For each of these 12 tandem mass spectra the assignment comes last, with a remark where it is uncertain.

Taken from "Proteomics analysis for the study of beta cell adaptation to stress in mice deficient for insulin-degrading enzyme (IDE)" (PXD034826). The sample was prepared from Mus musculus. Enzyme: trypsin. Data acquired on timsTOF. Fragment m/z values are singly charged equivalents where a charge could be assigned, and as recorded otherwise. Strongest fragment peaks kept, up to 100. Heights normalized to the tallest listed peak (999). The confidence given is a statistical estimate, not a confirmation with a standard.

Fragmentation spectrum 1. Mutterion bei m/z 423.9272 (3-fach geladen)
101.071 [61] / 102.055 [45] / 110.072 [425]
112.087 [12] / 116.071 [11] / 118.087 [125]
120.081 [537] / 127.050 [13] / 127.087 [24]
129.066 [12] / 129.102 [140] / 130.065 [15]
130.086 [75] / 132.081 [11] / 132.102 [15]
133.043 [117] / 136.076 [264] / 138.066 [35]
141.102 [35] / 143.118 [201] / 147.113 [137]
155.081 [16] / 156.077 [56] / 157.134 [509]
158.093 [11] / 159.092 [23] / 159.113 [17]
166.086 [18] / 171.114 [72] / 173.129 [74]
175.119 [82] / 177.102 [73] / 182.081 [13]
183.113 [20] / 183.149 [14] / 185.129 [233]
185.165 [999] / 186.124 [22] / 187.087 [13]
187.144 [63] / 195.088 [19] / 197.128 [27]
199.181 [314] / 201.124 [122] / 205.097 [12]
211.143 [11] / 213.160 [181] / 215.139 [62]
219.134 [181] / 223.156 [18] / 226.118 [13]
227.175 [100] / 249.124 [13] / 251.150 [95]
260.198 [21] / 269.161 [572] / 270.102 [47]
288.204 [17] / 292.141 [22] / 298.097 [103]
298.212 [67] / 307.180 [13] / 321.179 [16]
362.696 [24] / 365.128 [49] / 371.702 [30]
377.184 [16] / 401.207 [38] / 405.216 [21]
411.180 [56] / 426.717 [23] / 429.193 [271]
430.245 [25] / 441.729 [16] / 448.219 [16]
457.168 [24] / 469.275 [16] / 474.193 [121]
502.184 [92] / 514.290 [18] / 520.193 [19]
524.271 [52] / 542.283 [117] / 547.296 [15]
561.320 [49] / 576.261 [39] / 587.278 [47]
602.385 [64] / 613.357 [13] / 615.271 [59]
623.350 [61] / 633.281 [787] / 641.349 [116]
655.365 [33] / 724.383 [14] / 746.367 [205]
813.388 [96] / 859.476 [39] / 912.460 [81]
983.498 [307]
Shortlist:
1. ALLLPGHHLVTV (0.35)
Peak labels: 157.134 a(2); 110.072 immonium H; 185.129 b(2); 219.134 y(2); 118.087 y(1); 201.124 y(2)-H2O; 298.212 b(3); 859.476 y(8); 430.245 y(8)++

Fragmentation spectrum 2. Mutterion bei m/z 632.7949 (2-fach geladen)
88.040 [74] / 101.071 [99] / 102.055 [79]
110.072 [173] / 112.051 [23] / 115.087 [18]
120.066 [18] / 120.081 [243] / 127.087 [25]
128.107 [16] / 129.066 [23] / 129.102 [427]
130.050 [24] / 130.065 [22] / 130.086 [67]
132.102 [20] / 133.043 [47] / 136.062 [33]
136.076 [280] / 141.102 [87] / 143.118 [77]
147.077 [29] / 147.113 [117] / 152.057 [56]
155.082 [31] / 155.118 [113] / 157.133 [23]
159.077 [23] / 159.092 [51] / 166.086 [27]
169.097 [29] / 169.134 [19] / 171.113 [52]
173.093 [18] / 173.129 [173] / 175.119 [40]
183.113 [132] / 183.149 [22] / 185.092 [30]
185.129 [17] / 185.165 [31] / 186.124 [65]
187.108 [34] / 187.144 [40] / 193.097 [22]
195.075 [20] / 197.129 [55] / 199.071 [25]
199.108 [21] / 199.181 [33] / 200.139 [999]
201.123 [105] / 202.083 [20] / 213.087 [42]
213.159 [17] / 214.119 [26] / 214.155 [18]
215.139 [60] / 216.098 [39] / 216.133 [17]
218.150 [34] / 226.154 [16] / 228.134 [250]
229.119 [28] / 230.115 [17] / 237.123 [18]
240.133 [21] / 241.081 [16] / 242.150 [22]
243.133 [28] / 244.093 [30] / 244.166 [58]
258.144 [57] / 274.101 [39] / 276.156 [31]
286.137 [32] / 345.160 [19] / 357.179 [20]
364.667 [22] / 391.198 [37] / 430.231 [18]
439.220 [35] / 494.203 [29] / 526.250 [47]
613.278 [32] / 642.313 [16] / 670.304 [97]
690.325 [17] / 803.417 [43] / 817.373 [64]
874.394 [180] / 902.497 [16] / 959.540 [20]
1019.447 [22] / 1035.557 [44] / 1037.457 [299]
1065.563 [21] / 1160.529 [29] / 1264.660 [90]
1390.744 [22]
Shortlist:
1. NIYGFGSSYEK (0.99)
Matched intensity: 52%; Bond coverage: 9 of 10; Termini: one end was not made by the enzyme
Peak labels: 200.139 a(2); 129.102 y(1)-H2O; 1037.457 y(9); 136.076 immonium Y; 228.134 b(2); 120.081 immonium F; 874.394 y(8); 147.113 y(1); 670.304 y(6); 102.055 immonium E; 130.086 y(1)-NH3; 817.373 y(7); 258.144 y(2)-H2O; 526.250 y(4); 391.198 b(3); 439.220 y(3); 613.278 y(5); 276.156 y(2); 1019.447 y(9)-H2O

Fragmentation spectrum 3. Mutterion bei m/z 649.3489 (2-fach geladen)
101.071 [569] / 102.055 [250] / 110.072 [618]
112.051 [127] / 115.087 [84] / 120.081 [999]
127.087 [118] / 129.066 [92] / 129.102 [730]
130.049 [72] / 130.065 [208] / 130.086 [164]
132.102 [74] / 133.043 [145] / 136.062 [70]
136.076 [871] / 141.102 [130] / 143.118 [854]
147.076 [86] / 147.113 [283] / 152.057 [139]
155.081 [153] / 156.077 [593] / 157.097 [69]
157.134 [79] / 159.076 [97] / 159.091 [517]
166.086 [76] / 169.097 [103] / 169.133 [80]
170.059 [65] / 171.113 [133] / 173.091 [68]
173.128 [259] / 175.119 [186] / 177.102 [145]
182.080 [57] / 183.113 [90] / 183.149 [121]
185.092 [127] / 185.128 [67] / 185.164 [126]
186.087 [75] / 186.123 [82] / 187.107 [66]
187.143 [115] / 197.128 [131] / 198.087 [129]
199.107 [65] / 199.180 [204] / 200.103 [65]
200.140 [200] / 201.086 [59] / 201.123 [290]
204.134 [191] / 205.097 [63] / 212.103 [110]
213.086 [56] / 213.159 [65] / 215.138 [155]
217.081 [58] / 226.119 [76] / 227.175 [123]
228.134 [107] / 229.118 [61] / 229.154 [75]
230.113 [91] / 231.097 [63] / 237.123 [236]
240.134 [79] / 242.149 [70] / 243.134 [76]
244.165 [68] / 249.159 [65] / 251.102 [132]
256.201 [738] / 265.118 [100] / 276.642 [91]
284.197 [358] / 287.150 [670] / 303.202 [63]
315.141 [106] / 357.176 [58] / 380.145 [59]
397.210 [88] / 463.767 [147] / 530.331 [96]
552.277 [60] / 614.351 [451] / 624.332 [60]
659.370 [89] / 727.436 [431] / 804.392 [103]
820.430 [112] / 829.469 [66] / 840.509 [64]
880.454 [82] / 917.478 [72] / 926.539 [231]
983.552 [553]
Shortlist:
1. [+57.0215]-AWGPGLEGGIVGK (0.70)
Peak labels: 129.102 y(1)-H2O; 287.150 a(2); 101.071 a(1); 983.552 y(11); 159.091 immonium W; 147.113 y(1); 102.055 immonium E; 926.539 y(10); 204.134 y(2); 130.086 y(1)-NH3; 463.767 y(10)++; 212.103 int GPG; 228.134 int GGI; 315.141 b(2); 530.331 y(6); 129.066 b(1); 659.370 y(7); 397.210 int PGLE; 186.123 y(2)-H2O; 829.469 y(9); 187.107 y(2)-NH3; 303.202 y(3); 357.176 int GLEG

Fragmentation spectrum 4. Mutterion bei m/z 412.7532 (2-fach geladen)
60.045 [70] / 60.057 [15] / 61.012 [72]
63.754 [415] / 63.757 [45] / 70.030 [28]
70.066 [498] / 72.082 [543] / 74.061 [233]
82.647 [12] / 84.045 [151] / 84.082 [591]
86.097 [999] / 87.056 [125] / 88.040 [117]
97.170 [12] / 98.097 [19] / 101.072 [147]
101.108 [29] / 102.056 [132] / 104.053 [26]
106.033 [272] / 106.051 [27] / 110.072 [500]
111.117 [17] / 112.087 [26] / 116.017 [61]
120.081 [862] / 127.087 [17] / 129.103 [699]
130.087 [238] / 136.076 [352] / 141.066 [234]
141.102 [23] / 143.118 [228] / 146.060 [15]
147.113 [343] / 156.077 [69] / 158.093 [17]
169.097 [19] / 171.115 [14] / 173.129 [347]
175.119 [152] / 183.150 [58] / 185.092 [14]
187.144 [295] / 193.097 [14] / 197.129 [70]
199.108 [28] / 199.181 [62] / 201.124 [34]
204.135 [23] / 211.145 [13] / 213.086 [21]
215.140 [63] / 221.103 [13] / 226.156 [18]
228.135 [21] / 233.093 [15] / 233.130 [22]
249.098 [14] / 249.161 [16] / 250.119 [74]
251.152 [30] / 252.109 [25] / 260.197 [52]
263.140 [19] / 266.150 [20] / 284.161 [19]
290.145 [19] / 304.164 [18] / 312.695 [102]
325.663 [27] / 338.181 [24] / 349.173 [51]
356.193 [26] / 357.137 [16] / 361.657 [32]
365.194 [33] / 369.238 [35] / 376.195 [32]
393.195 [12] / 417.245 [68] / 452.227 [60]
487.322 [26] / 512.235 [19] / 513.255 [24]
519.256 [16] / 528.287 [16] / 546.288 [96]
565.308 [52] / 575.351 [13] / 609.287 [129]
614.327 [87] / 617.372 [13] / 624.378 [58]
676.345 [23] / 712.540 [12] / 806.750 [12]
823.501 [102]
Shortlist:
1. SLHNILK (0.60)
Peak labels: 86.097 immonium L/I; 129.103 y(1)-H2O; 84.082 immonium K-NH3; 110.072 immonium H; 173.129 a(2); 147.113 y(1); 130.087 y(1)-NH3; 87.056 immonium N; 312.695 y(5)++; 60.045 a(1); 452.227 b(4); 624.378 y(5); 260.197 y(2); 565.308 b(5); 369.238 y(6)++; 201.124 b(2); 365.194 int LHN; 101.108 immonium K; 487.322 y(4); 338.181 b(3)

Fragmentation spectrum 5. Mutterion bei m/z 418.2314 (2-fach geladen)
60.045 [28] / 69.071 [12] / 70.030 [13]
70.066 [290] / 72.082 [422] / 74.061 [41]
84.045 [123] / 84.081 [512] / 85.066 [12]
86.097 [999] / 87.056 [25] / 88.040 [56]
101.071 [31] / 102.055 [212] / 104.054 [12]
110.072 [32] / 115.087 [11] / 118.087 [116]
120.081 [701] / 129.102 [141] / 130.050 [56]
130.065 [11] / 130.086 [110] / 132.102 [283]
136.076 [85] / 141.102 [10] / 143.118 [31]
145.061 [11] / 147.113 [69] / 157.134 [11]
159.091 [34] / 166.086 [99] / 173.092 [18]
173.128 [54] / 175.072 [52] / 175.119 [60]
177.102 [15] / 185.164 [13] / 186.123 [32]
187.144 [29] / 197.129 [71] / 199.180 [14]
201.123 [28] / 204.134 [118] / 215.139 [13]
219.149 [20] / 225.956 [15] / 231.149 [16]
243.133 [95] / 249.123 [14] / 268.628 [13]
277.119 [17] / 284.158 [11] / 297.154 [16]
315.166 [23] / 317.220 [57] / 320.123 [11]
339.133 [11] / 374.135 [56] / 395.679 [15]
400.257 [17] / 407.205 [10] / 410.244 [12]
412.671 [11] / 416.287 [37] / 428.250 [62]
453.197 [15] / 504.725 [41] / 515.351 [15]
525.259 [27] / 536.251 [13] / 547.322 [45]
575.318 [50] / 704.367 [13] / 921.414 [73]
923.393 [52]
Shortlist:
1. KGEIFEL (0.50)
Peak labels: 86.097 immonium L/I; 120.081 immonium F; 84.081 immonium K-NH3; 132.102 y(1); 102.055 immonium E; 84.045 immonium E-H2O; 243.133 y(2)-H2O; 428.250 b(4); 575.318 b(5); 547.322 a(5); 186.123 b(2); 315.166 b(3); 400.257 a(4); 297.154 b(3)-H2O; 704.367 b(6); 410.244 b(4)-H2O

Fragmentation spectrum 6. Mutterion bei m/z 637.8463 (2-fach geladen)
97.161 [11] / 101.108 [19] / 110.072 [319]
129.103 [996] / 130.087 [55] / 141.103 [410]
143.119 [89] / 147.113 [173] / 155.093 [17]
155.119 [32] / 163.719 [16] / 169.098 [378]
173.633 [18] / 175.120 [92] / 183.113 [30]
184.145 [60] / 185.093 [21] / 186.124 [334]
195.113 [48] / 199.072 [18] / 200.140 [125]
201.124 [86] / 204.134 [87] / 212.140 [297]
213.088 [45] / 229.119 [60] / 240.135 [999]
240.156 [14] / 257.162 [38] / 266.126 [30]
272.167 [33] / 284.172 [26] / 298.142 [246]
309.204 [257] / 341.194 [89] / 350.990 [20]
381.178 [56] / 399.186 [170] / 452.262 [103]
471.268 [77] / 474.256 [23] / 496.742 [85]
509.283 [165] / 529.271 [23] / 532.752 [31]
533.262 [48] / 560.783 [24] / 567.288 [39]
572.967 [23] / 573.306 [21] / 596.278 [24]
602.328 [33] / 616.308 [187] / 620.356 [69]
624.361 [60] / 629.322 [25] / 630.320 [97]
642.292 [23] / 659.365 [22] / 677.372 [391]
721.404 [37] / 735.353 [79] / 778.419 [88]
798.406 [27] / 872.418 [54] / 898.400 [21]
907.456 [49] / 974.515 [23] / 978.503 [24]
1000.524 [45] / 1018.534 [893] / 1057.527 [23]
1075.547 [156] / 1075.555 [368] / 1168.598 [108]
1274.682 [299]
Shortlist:
1. AKPAETPAPAH[+57.0215]K (0.70)
Peak labels: 240.135 int APA; 129.103 y(1)-H2O; 677.372 y(6); 1075.555 y(10); 110.072 immonium H; 1274.682 precursor; 298.142 int PAE; 147.113 y(1); 399.186 int PAET; 509.283 y(4); 200.140 b(2); 341.194 y(2); 778.419 y(7); 130.087 y(1)-NH3; 907.456 y(8); 602.328 y(11)++; 183.113 b(2)-NH3; 978.503 y(9); 529.271 y(10)-H2O++; 101.108 immonium K

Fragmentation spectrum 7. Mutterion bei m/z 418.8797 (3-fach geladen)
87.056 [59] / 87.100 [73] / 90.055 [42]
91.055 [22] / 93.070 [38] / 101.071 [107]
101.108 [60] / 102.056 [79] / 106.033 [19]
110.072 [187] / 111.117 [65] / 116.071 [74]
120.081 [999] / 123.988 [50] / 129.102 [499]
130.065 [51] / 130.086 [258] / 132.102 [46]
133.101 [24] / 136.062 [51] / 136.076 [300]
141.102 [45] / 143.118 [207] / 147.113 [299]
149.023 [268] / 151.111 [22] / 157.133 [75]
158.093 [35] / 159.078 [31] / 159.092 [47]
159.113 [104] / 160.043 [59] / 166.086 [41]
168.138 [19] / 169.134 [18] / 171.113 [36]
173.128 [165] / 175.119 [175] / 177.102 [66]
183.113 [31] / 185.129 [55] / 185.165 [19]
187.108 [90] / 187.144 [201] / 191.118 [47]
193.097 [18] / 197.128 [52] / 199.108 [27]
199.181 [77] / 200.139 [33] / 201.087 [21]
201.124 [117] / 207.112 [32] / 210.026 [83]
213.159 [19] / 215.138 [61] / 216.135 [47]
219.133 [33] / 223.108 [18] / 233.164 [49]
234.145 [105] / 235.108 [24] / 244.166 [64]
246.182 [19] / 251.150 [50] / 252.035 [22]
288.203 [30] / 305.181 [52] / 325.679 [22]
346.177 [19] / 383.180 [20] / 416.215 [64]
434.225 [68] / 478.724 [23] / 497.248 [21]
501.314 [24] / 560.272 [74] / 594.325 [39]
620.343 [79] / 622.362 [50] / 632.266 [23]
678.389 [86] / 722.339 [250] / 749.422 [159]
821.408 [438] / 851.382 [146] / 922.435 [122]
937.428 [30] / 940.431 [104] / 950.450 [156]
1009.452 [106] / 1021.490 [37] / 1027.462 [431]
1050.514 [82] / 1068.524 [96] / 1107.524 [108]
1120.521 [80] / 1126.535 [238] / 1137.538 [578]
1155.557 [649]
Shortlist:
1. VSILAAIDEASK and a calcium ion in place of two protons (+37.947 Da), position not fixed by the fragments (0.90)
Peak labels: 1155.557 y(11); 1137.538 y(11)-H2O; 129.102 y(1)-H2O; 821.408 b(8); 147.113 y(1); 130.086 y(1)-NH3; 950.450 b(9); 234.145 y(2); 159.113 a(2); 1068.524 y(10); 187.108 b(2); 1050.514 y(10)-H2O; 102.056 immonium E; 434.225 y(4); 416.215 y(4)-H2O; 101.108 immonium K; 305.181 y(3); 216.135 y(2)-H2O; 1021.490 b(10); 937.428 y(9)-H2O

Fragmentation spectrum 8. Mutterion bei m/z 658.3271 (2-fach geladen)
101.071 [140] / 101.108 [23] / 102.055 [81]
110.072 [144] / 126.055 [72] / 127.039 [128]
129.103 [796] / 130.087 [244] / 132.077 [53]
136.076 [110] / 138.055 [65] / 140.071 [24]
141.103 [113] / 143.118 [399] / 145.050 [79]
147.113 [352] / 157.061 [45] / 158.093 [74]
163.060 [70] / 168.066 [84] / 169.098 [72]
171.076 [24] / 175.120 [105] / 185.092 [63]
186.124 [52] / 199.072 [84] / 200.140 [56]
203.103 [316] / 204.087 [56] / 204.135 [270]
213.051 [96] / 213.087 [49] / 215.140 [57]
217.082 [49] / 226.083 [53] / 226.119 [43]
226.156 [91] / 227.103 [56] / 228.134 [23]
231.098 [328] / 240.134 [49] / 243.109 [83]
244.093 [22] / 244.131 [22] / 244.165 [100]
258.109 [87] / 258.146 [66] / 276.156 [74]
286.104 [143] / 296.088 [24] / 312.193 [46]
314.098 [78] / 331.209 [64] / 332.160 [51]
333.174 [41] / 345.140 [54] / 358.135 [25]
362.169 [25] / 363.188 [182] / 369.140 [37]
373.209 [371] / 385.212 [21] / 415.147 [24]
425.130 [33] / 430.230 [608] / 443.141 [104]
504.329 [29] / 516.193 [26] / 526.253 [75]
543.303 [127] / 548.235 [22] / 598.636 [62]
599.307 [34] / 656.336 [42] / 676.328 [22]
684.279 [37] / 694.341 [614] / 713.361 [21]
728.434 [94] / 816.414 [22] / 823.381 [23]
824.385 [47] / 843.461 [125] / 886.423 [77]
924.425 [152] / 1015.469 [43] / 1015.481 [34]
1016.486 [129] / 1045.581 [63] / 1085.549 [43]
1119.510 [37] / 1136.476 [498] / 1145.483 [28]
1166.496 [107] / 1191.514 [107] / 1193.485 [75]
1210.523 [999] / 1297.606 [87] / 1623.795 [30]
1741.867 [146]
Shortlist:
1. TENQDGKIPE[+57.0215]K (0.40)
2. TENQDGK[+57.0215]IPEK (0.20)
These differ only in where the modification sits.
Peak labels (top candidate): 129.103 y(1)-H2O; 430.230 y(3); 147.113 y(1); 231.098 b(2); 203.103 a(2); 130.087 y(1)-NH3; 101.071 immonium Q; 843.461 y(7); 728.434 y(6); 102.055 immonium E; 886.423 b(8); 345.140 b(3); 213.087 b(2)-H2O; 1085.549 y(9); 333.174 y(2); 358.135 int NQD; 101.108 immonium K

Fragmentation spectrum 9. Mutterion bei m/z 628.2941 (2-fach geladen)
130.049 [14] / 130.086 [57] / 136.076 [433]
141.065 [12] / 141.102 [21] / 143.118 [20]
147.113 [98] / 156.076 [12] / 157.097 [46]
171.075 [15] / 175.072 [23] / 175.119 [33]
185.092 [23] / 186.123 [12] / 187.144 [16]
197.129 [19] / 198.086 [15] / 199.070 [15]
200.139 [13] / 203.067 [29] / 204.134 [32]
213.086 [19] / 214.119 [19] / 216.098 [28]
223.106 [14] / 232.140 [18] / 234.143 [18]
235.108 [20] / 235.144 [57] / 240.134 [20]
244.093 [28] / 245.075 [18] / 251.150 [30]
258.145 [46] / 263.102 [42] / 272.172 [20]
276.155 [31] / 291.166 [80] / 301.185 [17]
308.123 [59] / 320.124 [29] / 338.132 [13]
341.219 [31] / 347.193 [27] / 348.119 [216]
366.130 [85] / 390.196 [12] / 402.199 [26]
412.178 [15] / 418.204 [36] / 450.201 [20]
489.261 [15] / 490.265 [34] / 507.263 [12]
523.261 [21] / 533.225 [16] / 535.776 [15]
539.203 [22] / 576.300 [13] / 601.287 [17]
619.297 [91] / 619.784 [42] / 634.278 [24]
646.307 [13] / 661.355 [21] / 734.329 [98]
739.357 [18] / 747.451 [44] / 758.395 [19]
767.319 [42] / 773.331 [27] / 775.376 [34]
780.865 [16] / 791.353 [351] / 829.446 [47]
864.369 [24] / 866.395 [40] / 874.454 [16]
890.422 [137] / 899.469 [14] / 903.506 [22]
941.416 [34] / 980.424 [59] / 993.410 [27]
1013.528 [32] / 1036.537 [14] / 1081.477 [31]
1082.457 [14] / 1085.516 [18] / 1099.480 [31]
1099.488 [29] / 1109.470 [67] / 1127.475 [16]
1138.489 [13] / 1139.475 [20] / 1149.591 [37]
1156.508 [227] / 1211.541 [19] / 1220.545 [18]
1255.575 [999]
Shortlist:
1. VGGTSDVEVNEK plus a sodium ion in place of a proton (+21.982 Da), site not determined (0.90)
Peak labels: 1255.575 precursor; 1156.508 y(11); 348.119 int D[+21.9819]VE-H2O; 147.113 y(1); 366.130 int D[+21.9819]VE; 1109.470 b(11); 980.424 b(10); 130.086 y(1)-NH3; 157.097 b(2); 258.145 y(2)-H2O; 767.319 b(8); 619.784 precursor-NH3++; 866.395 b(9); 941.416 y(8); 276.155 y(2); 1081.477 y(10)-H2O; 1099.488 y(10); 216.098 int GGT; 402.199 b(5); 539.203 b(6); 1139.475 y(11)-NH3; 214.119 b(3); 601.287 y(5)-NH3; 198.086 int GGT-H2O; 489.261 y(4); 1082.457 y(10)-NH3; 1138.489 y(11)-H2O; 186.123 a(3); 390.196 y(3)

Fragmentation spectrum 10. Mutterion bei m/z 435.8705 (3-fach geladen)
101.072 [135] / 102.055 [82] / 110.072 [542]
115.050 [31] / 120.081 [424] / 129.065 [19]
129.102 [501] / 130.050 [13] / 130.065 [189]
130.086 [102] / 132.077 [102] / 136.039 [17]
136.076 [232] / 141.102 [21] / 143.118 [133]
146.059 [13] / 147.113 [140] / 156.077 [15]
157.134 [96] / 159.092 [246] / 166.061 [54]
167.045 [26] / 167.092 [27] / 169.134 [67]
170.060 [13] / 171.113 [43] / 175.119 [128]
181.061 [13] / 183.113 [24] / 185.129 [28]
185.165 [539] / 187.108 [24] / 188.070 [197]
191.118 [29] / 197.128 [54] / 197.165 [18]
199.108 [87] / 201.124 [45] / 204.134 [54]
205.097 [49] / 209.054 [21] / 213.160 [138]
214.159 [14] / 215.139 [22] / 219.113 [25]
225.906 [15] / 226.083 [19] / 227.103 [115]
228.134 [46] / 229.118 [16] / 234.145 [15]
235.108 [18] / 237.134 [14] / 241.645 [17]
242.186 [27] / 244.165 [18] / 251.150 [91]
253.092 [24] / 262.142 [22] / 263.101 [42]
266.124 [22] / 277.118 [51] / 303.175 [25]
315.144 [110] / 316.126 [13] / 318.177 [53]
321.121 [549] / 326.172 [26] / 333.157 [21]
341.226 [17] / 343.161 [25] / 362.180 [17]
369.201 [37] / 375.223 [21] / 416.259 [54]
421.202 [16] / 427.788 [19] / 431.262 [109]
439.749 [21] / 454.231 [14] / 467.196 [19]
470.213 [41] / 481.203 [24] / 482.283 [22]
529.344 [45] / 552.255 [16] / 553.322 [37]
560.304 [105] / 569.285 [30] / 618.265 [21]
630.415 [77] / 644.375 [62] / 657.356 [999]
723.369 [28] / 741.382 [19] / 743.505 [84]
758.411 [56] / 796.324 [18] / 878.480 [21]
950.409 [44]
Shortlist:
1. NQLHDEVHQW (0.90)
Matched intensity: 17%; Bond coverage: 5 of 9; Termini: one end was not made by the enzyme
Peak labels: 110.072 immonium H; 159.092 immonium W; 101.072 immonium Q; 315.144 y(2)-H2O; 102.055 immonium E; 205.097 y(1); 950.409 y(7); 470.213 y(3); 569.285 y(4); 333.157 y(2); 226.083 b(2)-NH3; 467.196 y(7)-NH3++; 796.324 y(6)-NH3; 552.255 y(4)-NH3; 316.126 y(2)-NH3

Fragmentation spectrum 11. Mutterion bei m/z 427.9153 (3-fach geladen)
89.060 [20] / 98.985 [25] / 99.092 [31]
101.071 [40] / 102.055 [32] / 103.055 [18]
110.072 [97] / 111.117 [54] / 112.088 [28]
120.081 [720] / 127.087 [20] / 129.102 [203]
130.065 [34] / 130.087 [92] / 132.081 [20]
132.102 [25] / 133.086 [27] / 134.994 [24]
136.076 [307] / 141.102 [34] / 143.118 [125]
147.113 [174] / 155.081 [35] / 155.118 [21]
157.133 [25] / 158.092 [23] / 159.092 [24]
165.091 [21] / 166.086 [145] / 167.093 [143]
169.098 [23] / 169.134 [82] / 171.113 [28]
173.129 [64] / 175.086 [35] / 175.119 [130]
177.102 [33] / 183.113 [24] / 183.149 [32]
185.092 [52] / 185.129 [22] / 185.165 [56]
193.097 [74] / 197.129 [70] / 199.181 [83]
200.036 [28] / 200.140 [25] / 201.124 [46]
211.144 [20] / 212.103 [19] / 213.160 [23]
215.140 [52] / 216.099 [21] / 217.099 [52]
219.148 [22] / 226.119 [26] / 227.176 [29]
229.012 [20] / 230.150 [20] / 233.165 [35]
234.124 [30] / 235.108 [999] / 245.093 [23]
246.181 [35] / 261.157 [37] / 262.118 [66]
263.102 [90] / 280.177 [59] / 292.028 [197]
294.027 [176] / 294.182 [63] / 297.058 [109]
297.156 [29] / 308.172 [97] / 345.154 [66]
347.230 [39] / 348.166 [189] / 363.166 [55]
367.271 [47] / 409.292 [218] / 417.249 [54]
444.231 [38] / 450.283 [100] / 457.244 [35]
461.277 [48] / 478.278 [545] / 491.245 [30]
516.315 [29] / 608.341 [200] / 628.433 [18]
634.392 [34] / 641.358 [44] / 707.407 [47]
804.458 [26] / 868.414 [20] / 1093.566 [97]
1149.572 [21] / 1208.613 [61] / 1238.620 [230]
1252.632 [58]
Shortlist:
1. [+57.0215]-HLGLPVFNTVK (0.60)
2. H[+57.0215]LGLPVFNTVK (0.10)
These differ only in where the modification sits.
Peak labels (top candidate): 120.081 immonium F; 478.278 b(4); 129.102 y(1)-H2O; 608.341 y(5); 147.113 y(1); 167.093 a(1); 450.283 a(4); 110.072 immonium H; 308.172 b(2); 130.087 y(1)-NH3; 345.154 int FNT-H2O; 280.177 a(2); 363.166 int FNT; 461.277 y(4); 707.407 y(6); 347.230 y(3); 246.181 y(2); 804.458 y(7)

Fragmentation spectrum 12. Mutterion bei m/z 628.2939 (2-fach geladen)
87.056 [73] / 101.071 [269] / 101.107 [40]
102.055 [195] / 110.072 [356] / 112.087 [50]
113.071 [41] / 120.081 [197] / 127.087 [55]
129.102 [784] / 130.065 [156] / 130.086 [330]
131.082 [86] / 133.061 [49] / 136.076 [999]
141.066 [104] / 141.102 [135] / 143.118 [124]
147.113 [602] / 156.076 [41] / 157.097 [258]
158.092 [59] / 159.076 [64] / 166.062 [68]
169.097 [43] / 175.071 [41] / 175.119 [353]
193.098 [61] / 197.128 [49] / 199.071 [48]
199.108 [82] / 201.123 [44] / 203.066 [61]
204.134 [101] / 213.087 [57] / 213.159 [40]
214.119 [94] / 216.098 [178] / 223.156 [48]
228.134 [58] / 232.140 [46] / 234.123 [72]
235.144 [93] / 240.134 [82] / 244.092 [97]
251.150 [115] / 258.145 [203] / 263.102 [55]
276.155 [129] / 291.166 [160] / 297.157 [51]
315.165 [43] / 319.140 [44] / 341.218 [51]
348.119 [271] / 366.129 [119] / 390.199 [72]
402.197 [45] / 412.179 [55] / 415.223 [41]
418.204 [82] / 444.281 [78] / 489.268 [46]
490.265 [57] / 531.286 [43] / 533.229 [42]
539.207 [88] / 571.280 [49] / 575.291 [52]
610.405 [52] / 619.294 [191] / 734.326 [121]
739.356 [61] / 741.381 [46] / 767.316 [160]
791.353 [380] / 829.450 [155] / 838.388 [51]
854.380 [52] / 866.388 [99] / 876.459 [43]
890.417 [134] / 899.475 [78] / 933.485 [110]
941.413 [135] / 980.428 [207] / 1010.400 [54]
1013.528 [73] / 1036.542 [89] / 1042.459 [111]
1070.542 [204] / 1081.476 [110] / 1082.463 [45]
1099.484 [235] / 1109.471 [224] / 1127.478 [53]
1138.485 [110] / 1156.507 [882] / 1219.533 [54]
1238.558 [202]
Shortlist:
1. VGGTSDVEVNEK with a sodium ion in place of a proton (+21.982 Da) (unlocalised) (0.90)
Peak labels: 1156.507 y(11); 129.102 a(2); 147.113 y(1); 130.086 y(1)-NH3; 348.119 int DVE[+21.9819]-H2O; 157.097 b(2); 1099.484 y(10); 1109.471 b(11); 980.428 b(10); 258.145 y(2)-H2O; 102.055 immonium E; 619.294 precursor-H2O++; 216.098 int GGT; 767.316 b(8); 941.413 y(8); 276.155 y(2); 366.129 int DVE[+21.9819]; 1042.459 y(9); 1138.485 y(11)-H2O; 1081.476 y(10)-H2O; 866.388 b(9); 214.119 b(3); 87.056 immonium N; 390.199 y(3); 739.356 y(6); 854.380 y(7); 838.388 a(9); 297.157 b(4)-H2O; 489.268 y(4); 1082.463 y(10)-NH3; 402.197 b(5); 315.165 b(4); 101.107 immonium K